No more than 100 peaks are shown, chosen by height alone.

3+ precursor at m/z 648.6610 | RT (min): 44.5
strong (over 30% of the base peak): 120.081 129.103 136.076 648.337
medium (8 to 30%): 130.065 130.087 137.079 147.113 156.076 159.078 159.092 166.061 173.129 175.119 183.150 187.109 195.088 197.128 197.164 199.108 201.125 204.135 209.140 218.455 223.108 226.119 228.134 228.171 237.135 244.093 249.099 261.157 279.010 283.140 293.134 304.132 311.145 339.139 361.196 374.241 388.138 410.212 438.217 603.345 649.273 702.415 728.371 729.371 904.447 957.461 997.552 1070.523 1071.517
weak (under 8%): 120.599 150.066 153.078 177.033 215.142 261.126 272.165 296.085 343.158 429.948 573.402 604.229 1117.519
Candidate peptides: {"GGSHVDSIGHGTHVAGTIGGK": "90%"}
Mods: none | Calculated monoisotopic mass: 1942.9609 Da | Matched intensity: 30% | Bonds covered: 9 of 20 | Source protein: Alkaline protease 1 (alp1, P28296) | Protein positions: 184-204 | Observed mass: 1942.961 Da | Specificity: one end was not made by the enzyme | Residues whose order the peaks leave open: G1-H4, D6-H10, G11-H13, A15-T17
Matched peaks: y1-H2O (129.103) | y1-NH3 (130.087) | y3 (261.157) | y1 (147.113) | a4 (311.145) | b4 (339.139) | y2 (204.135) | y7 (603.345) | y8 (702.415) | y2-NH3 (187.109) | y4 (374.241) | a5 (410.212) | b5 (438.217) | y11 (997.552)

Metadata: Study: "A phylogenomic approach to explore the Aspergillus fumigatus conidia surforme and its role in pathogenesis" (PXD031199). Sample conditions: material: conidial surface peptides (trypsin shaving); medium: potato dextrose agar. Peptides were produced with trypsin as the protease. Measured on Q Exactive HF.